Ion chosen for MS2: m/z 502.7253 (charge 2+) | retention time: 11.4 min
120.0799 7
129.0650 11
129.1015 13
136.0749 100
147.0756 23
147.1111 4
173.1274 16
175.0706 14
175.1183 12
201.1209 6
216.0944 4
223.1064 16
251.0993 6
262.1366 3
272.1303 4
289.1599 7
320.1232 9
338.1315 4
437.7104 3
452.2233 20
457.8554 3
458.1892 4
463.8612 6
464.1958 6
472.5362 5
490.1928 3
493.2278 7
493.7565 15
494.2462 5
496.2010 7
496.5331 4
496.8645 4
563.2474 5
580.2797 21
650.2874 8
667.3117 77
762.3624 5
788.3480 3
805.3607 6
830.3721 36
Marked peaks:
| m/z | ion |
|---|---|
| 136.0749 | Imm-Y |
| 147.0756 | a2+ |
| 175.0706 | b2+ |
| 175.1183 | y1+ |
| 216.0944 | int SQ |
| 223.1064 | int SY-CO |
| 251.0993 | int SY |
| 272.1303 | y2-NH3+ |
| 289.1599 | y2+ |
| 320.1232 | b3-H2O+ |
| 338.1315 | b3+ |
| 452.2233 | y3+ |
| 563.2474 | y4-NH3+ |
| 580.2797 | y4+ |
| 650.2874 | y5-NH3+ |
| 667.3117 | y5+ |
| 830.3721 | y6+ |
Assignment: SSYSQYNR
Probability correct: 0.99
Modified residues: none
Share of listed intensity explained: 71%
Bond coverage: 6 of 7
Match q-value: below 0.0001
From protein: Pre-mRNA-splicing factor RBM22 (rbm-22, Q22412)
Protein's organism: Caenorhabditis elegans
Precursor neutral mass: 1003.436 Da
Stretches of unproven order: none

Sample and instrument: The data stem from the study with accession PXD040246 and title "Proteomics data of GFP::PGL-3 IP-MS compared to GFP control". The material is from Caenorhabditis elegans. Digested with trypsin. Acquisition: HCD on Orbitrap Exploris 480.